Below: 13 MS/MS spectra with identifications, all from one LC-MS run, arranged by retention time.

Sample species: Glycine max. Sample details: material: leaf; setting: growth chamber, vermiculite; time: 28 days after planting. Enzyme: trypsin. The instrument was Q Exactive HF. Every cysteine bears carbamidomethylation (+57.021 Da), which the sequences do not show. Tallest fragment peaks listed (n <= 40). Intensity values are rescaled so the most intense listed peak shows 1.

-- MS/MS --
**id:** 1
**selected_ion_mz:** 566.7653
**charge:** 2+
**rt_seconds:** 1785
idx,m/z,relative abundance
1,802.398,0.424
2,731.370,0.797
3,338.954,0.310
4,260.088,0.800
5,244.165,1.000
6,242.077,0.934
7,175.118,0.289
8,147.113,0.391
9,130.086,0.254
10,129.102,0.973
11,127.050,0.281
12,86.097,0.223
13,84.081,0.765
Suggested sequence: GSDAAGNASSAPK (prob. 0.90)
Peak assignments:
147.113	y1
244.165	y2
731.370	y8
802.398	y9
260.088	b3
129.102	y1-H2O
130.086	y1-NH3
127.050	b2-H2O
242.077	b3-H2O
84.081	Imm-K-NH3

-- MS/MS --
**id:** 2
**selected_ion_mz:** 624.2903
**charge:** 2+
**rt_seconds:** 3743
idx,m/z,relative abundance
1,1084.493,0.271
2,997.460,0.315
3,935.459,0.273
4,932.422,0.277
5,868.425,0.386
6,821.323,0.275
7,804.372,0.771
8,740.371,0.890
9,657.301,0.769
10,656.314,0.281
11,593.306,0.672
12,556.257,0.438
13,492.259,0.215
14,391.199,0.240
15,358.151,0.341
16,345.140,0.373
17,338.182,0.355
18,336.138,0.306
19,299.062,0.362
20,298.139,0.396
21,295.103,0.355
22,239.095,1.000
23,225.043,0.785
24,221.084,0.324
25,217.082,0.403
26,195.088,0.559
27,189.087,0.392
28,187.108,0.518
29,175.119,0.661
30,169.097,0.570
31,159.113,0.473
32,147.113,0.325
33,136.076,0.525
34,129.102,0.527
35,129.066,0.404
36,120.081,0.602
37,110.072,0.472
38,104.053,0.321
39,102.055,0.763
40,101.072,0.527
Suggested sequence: VSEQFTAM(ox)YR (prob. 0.99)
Peak assignments:
175.119	y1
338.182	y2
556.257	y4
657.301	y5
804.372	y6
932.422	y7
187.108	b2
492.259	y4-CH4SO
593.306	y5-CH4SO
740.371	y6-CH4SO
169.097	b2-H2O
298.139	b3-H2O
159.113	a2
345.140	SEQ internal
101.072	Imm-Q
102.055	Imm-E
104.053	Imm-M
120.081	Imm-F
136.076	Imm-Y

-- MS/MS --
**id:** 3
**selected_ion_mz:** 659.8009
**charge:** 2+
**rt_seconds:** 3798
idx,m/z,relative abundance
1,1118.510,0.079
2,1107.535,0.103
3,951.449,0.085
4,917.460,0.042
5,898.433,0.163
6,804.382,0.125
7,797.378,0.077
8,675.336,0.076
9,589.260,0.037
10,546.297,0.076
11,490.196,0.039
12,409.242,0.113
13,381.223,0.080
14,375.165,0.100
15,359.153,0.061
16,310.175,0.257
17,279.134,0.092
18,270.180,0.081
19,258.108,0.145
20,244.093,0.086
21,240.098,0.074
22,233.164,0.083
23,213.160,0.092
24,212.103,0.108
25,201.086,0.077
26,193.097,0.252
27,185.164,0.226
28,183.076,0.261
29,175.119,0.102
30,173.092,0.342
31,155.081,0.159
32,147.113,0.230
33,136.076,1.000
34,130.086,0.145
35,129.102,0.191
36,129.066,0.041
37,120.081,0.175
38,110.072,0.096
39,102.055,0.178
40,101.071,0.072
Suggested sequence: EAGYTEQMVYK (prob. 0.99)
Peak assignments:
147.113	y1
310.175	y2
409.242	y3
797.378	y6
898.433	y7
1118.510	y9
201.086	b2
258.108	b3
129.102	y1-H2O
130.086	y1-NH3
183.076	b2-H2O
240.098	b3-H2O
102.055	a1
173.092	a2
129.066	AG internal
359.153	TEQ internal
490.196	TEQM internal
101.071	Imm-Q
136.076	Imm-Y

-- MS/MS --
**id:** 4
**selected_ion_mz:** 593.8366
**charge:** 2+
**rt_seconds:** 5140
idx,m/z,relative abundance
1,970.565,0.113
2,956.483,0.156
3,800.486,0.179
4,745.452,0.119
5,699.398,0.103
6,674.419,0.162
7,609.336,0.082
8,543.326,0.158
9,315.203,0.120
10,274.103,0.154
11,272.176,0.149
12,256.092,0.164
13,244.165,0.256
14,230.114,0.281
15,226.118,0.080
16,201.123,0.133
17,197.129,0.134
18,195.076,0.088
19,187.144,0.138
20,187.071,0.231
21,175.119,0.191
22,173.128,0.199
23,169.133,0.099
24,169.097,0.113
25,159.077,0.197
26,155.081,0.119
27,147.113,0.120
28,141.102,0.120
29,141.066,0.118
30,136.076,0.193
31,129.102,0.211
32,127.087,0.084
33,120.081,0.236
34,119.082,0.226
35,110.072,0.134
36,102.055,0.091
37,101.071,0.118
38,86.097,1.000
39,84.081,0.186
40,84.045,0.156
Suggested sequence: GESLSATILAPK (prob. 0.99)
Peak assignments:
147.113	y1
244.165	y2
315.203	y3
800.486	y8
187.071	b2
274.103	b3
129.102	y1-H2O
256.092	b3-H2O
159.077	a2
84.045	Imm-E-H2O
84.081	Imm-K-NH3
86.097	Imm-L/I
102.055	Imm-E

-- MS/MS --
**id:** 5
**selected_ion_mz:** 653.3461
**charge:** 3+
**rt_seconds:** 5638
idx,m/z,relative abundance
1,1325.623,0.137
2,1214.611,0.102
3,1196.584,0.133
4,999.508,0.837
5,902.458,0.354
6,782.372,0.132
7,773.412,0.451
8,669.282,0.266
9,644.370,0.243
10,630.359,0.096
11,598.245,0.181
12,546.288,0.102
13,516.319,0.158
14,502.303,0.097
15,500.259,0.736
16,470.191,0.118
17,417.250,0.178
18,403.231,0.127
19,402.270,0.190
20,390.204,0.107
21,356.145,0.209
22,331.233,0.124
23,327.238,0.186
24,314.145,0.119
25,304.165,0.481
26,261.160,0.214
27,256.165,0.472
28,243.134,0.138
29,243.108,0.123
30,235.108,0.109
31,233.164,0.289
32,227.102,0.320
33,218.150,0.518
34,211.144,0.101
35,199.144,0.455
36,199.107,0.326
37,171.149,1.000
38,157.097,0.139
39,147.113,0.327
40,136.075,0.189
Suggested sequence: VVGVFLEGGTPEENQAIAK (prob. 0.99)
Peak assignments:
147.113	y1
218.150	y2
331.233	y3
402.270	y4
644.370	y6
773.412	y7
902.458	y8
999.508	y9
500.259	y9^2+
199.144	b2
256.165	b3
502.303	b5
1196.584	y12-H2O
1325.623	y13-H2O
171.149	a2
157.097	VG internal
199.107	TP internal
227.102	PE internal
233.164	FL-CO internal
243.108	NQ internal
243.134	LE internal
261.160	FL internal
304.165	GVF internal
314.145	NQA internal
356.145	PEE internal
390.204	FLE internal
403.231	VGVF internal
417.250	GVFL internal
470.191	PEEN internal
598.245	PEENQ internal
669.282	PEENQA internal

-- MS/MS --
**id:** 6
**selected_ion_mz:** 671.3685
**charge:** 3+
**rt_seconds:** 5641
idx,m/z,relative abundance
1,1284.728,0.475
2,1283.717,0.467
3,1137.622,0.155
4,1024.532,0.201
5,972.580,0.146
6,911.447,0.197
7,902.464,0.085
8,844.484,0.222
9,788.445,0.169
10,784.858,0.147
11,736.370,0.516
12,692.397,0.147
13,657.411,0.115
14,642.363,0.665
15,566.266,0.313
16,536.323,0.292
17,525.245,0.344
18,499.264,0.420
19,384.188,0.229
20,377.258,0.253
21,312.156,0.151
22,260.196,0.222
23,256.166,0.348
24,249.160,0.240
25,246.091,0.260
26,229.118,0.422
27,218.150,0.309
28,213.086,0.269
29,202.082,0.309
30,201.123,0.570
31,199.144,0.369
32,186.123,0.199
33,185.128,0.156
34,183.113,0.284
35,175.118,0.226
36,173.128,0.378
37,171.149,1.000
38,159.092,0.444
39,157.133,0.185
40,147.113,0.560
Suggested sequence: LDSNVTVPDVKEDQVLIK (prob. 0.90)
Peak assignments:
147.113	y1
260.196	y2
844.484	y7
972.580	y8
536.323	y9^2+
1283.717	y11
642.363	y11^2+
229.118	b2
201.123	a2
312.156	VPD internal
1284.728	y11 isotope

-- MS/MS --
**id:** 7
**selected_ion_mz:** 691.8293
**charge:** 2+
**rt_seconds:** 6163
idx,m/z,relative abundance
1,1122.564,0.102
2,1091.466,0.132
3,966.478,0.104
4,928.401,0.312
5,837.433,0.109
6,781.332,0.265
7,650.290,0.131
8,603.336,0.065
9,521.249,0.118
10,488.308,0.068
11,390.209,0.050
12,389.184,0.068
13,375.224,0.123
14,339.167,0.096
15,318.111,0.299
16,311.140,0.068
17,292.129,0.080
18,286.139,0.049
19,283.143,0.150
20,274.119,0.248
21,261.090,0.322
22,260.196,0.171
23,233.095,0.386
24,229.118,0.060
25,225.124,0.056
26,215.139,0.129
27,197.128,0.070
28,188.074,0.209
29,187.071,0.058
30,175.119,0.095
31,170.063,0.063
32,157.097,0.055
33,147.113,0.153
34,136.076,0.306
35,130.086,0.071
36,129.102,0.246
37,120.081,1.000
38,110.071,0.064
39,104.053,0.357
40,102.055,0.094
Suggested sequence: MEGVESFDIDLK (prob. 0.99)
Peak assignments:
147.113	y1
260.196	y2
375.224	y3
488.308	y4
603.336	y5
837.433	y7
966.478	y8
1122.564	y10
261.090	b2
318.111	b3
129.102	y1-H2O
130.086	y1-NH3
233.095	a2
157.097	GV internal
187.071	EG internal
229.118	VE internal
286.139	EGV internal
102.055	Imm-E
104.053	Imm-M
120.081	Imm-F
Looks chimeric with: GSFYFMEMNTR, 2+, precursor 691.80. Ions: y1 175.119, b3 292.129, y3 390.209, y4 521.249, y5 650.290, y6 781.332, y7 928.401, y8 1091.466

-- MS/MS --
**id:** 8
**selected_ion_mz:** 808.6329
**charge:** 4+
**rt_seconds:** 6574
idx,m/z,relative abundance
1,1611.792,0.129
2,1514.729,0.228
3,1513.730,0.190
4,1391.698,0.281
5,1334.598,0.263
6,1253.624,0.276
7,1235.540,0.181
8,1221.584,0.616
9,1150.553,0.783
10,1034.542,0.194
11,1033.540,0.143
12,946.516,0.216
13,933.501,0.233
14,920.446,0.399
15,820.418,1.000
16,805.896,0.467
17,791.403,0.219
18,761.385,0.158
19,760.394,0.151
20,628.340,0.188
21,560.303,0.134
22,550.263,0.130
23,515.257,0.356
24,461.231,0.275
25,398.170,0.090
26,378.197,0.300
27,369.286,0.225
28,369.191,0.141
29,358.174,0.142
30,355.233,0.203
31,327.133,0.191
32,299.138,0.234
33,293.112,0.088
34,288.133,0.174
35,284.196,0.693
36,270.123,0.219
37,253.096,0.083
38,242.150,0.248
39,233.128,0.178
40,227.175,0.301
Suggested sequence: WTVEYEKIDENVDPPYGYIEYLHSGSK (prob. 0.90)
Peak assignments:
378.197	y4
515.257	y5
628.340	y6
791.403	y7
920.446	y8
1033.540	y9
1253.624	y11
1513.730	y13
805.896	y14^2+
288.133	b2
270.123	b2-H2O
369.191	b3-H2O
358.174	PPY internal
1514.729	y13 isotope

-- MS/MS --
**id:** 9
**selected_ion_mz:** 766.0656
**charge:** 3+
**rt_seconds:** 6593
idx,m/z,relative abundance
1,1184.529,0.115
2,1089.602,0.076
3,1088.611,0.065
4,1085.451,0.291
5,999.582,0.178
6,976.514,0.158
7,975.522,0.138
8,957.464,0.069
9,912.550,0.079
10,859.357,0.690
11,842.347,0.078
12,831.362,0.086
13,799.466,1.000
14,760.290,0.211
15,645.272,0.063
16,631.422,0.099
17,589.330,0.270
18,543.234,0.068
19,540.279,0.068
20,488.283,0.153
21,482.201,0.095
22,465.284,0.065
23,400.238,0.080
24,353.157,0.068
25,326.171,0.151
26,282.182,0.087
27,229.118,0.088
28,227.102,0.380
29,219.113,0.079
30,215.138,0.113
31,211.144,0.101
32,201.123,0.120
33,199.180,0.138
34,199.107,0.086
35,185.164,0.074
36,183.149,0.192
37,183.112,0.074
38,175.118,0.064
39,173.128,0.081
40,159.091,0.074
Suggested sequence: TNHEYDVPEVISLPITGGNLK (prob. 0.99)
Peak assignments:
488.283	y5
589.330	y6
799.466	y8
400.238	y8^2+
912.550	y9
999.582	y10
353.157	b3
482.201	b4
760.290	b6
859.357	b7
1085.451	b9
543.234	b9^2+
1184.529	b10
831.362	a7
173.128	IS-CO internal
183.112	IS-H2O internal
183.149	LP-CO internal
199.107	PE-CO internal
201.123	IS internal
211.144	LP internal
215.138	IT internal
227.102	PE internal
229.118	EV internal
326.171	VPE internal
540.279	PITGGN internal

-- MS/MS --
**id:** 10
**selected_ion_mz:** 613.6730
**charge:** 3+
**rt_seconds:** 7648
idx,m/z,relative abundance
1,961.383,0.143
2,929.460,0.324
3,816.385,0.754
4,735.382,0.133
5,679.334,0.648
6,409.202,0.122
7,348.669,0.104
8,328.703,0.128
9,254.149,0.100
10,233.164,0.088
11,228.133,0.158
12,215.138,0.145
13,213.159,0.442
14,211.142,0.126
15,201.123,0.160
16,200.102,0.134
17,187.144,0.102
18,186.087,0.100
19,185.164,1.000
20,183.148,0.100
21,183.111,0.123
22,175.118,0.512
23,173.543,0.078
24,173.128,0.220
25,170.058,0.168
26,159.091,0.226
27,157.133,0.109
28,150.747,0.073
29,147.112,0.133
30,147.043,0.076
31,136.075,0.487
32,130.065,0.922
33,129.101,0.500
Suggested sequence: VIQASLANLLHGFNWR (prob. 0.90)
Peak assignments:
175.118	y1
679.334	y5
816.385	y6
929.460	y7
213.159	b2
185.164	a2
173.128	SL-CO internal
183.111	SL-H2O internal
186.087	AN internal
200.102	QA internal
201.123	SL internal
228.133	NL internal
159.091	Imm-W

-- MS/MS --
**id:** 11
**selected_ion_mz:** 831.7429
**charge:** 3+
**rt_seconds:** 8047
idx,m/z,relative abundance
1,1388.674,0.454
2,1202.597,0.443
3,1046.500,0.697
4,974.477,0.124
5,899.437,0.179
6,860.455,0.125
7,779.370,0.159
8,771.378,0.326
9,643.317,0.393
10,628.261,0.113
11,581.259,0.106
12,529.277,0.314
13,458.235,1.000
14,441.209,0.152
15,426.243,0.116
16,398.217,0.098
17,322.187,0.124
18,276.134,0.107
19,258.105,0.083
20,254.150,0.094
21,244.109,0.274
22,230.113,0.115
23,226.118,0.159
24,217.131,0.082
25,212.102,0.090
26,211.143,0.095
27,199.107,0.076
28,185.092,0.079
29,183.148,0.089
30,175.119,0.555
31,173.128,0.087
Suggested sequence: QTLDSATQFIWGVFQQNAPADR (prob. 0.90)
Peak assignments:
175.119	y1
458.235	y4
529.277	y5
643.317	y6
771.378	y7
899.437	y8
1046.500	y9
1202.597	y11
1388.674	y12
230.113	b2
441.209	y4-NH3
212.102	b2-H2O
244.109	WG internal
276.134	QF internal

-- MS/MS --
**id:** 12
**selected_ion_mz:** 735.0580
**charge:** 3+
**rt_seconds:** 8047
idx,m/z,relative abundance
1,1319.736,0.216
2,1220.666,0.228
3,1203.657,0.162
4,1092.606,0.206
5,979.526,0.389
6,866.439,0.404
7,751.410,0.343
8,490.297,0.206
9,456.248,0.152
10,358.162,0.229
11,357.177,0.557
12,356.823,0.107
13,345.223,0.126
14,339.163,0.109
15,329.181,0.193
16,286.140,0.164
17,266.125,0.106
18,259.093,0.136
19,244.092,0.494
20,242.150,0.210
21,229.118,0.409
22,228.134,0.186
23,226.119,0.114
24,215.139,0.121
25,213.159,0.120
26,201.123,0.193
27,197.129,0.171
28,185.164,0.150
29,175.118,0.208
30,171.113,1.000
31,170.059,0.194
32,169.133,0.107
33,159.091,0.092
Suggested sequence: GIAGDLVEEVQLIDNFTNKK (prob. 0.90)
Peak assignments:
490.297	y4
751.410	y6
866.439	y7
979.526	y8
1092.606	y9
1220.666	y10
1319.736	y11
171.113	b2
242.150	b3
185.164	LV-CO internal
201.123	DL-CO internal
213.159	LV internal
228.134	VQ internal
229.118	DL internal
244.092	AGD internal
259.093	EE internal
286.140	GDL internal
357.177	EVQ internal
358.162	VEE internal
456.248	LIDN internal

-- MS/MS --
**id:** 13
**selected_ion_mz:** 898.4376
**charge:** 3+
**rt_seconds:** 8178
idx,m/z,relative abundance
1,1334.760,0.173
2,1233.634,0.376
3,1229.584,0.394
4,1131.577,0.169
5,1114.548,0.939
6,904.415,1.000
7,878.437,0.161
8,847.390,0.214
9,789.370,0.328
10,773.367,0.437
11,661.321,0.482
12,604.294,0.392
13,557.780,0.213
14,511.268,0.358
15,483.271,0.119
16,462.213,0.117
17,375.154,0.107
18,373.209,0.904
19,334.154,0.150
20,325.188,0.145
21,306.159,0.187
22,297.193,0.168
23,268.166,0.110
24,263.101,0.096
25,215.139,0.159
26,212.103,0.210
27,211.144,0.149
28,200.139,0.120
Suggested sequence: LTGTDVGYPGGLWFDPLGWGSGSPEK (prob. 0.90)
Peak assignments:
604.294	y6
661.321	y7
847.390	y8
904.415	y9
1114.548	y11
557.780	y11^2+
1229.584	y12
215.139	b2
373.209	b4
1131.577	b12
773.367	y14-NH3^2+
789.370	b8-H2O
211.144	PL internal
212.103	PGG internal
263.101	FD internal
268.166	PLG internal
306.159	WF-CO internal
325.188	PGGL internal
334.154	WF internal
375.154	TGTD internal
511.268	PGGLW internal